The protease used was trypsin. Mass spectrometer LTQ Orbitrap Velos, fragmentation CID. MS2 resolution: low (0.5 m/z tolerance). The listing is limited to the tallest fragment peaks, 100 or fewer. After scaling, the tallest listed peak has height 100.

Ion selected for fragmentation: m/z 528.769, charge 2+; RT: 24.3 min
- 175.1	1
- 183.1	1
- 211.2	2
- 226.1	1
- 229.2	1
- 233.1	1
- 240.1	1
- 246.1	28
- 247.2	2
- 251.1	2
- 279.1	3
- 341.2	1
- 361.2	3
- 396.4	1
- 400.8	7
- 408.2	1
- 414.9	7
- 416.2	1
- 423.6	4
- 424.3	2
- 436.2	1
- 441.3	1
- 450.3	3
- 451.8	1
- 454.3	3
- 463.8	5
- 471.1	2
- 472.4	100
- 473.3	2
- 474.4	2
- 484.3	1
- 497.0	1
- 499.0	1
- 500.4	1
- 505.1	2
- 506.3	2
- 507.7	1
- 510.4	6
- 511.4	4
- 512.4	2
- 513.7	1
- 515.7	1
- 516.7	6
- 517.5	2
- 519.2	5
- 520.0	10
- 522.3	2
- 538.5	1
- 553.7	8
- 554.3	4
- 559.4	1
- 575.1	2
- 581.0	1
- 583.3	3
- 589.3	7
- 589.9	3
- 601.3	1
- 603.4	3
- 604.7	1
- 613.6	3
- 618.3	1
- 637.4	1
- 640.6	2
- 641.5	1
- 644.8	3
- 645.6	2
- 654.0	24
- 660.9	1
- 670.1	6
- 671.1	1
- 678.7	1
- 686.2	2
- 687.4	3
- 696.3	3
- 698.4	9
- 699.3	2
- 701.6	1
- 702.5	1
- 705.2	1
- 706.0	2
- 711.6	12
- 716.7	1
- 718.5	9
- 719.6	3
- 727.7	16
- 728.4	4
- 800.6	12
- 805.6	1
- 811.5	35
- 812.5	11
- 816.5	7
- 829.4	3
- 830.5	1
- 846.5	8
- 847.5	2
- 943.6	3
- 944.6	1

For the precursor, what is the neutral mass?
Applying (m/z − 1.00728) × 2 yields 1055.523 Da.

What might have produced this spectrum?
  IPQDEIDAR [confident]

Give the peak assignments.
246.1 [y2], 361.2 [y3], 474.4 [y4], 603.4 [y5], 718.5 [y6], 846.5 [y7], 943.6 [y8], 472.4 [y8 2+], 454.3 [b4], 583.3 [b5], 811.5 [b7], 829.4 [y7-NH3], 520.0 [precursor-H2O 2+], 719.6 [y6 M+1], 812.5 [b7 M+1], 830.5 [y7-NH3 M+1], 847.5 [y7 M+1], 944.6 [y8 M+1]

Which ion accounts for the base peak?
m/z 472.4 is assigned as y8 2+, that is, the last 8 residues (PQDEIDAR), charge 2+.

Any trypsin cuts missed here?
None present.

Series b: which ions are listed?
b4, b5 and b7.